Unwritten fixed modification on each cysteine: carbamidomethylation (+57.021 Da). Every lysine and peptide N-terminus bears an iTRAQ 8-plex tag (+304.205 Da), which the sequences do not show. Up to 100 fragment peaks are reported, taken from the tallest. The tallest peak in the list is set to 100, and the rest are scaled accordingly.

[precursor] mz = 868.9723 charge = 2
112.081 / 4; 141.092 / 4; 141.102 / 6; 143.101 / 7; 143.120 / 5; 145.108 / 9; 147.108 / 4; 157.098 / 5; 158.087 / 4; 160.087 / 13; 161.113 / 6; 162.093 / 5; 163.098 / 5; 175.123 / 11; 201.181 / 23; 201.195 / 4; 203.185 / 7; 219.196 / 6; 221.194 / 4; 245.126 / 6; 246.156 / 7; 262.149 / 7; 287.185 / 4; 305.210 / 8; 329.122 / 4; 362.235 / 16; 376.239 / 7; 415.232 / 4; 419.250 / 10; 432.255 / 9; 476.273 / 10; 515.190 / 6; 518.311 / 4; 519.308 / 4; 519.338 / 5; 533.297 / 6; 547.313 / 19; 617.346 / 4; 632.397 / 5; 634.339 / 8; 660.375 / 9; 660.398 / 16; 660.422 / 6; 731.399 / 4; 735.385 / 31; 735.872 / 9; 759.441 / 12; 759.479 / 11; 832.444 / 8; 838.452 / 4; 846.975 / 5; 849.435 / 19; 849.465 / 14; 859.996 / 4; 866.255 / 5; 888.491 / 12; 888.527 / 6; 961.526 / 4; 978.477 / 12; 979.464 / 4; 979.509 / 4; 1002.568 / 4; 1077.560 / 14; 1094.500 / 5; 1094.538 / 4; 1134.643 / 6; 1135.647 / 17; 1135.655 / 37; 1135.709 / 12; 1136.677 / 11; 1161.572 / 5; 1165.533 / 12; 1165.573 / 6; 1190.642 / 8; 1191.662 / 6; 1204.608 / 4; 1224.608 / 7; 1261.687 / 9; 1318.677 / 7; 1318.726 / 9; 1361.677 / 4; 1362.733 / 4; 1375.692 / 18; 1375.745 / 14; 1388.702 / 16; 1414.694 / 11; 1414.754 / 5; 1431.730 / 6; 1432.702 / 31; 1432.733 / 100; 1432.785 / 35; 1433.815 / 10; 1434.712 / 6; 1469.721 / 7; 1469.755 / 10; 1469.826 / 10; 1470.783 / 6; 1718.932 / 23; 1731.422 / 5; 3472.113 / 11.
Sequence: GGGALVENTTTGLSR [0.99]
Mass error: -4.1 ppm
Bond coverage: 12 of 14
Protein match: N-acetyltaurine hydrolase (Pter, Q60866)
Organism: Mus musculus
Measured neutral mass: 1735.930 Da
Residues whose order the peaks leave open: S14-R15
Explained peaks:
245.126 → y2-NH3
262.149 → y2
305.210 → whole tag
362.235 → b1
415.232 → y4-NH3
419.250 → b2
432.255 → y4
476.273 → b3
533.297 → y5
547.313 → b4
660.398 → b5
759.479 → b6
849.435 → y8
888.527 → b7
978.477 → y9
1002.568 → b8
1077.560 → y10
1190.642 → y11
1261.687 → y12
1318.677 → y13
1362.733 → b12
1375.692 → y14

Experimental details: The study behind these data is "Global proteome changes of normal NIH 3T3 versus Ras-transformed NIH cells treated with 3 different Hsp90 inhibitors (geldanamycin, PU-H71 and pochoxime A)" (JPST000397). Species of origin: Mus musculus. Experimental condition: material: cultured fibroblast cells; time: 24 h treatment; medium: DMEM with 10% fetal bovine serum; mixed in run: normal NIH-3T3 and Ras-transformed NIH-3T3 cells treated with vehicle (DMSO), geldanamycin, PU-H71 or pochoxime A. Enzymatic digestion was performed using trypsin. Note that the instrument was TripleTOF 5600.